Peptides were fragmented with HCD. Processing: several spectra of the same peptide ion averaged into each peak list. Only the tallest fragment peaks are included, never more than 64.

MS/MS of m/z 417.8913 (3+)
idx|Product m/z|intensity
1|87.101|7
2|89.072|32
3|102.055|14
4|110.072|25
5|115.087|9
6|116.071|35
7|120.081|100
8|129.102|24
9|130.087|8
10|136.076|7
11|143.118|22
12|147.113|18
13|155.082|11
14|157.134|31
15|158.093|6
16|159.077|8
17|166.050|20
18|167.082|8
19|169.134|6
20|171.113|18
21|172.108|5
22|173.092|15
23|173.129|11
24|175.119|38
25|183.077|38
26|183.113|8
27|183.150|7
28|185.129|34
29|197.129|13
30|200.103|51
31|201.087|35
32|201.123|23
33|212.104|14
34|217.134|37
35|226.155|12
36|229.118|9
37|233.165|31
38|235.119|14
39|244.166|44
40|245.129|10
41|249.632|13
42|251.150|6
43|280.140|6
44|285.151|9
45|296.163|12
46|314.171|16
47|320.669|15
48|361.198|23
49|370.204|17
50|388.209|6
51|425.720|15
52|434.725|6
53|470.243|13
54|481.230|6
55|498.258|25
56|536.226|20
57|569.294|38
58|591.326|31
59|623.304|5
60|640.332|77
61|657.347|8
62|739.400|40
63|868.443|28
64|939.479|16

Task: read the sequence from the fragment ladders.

For precursor m/z 417.8913 and charge 3+: neutral mass 1250.652 Da.

y ions read from the C-terminal end; the starting point is water plus a proton (19.018):
y1 175.119: +156.101 = R
y2 361.198: +186.079 = W
y3 498.258: +137.060 = H
y4 569.294: +71.036 = A
y5 640.332: +71.038 = A
y6 739.400: +99.068 = V
y7 868.443: +129.043 = E
y8 939.479: +71.036 = A
Between the last y ion and the whole peptide (MH+): 312.18 = a gap, not read here

So far the sequence reads [312.18]AEVAAHWR, with masses in place of the unread parts.

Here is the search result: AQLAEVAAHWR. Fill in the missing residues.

Gap 312.18 -> AQL (312.180)
The whole peptide comes to 1250.652 Da, against 1250.652 measured.

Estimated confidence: very strong, 99%
Identified fragments:
m/z 102.055: Imm-E
m/z 110.072: Imm-H
m/z 158.093: y1-17
m/z 172.108: a2
m/z 175.119: y1
m/z 183.077: b2-17
m/z 200.103: b2
m/z 249.632: y3^2
m/z 280.140: internal AAH
m/z 285.151: y4^2
m/z 296.163: b3-17
m/z 314.171: internal LAE
m/z 320.669: y5^2
m/z 361.198: y2
m/z 370.204: y6^2
m/z 425.720: y7-18^2
m/z 434.725: y7^2
m/z 470.243: y8^2
m/z 481.230: y3-17
m/z 498.258: y3
m/z 569.294: y4
m/z 623.304: y5-17
m/z 640.332: y5
m/z 739.400: y6
m/z 868.443: y7
m/z 939.479: y8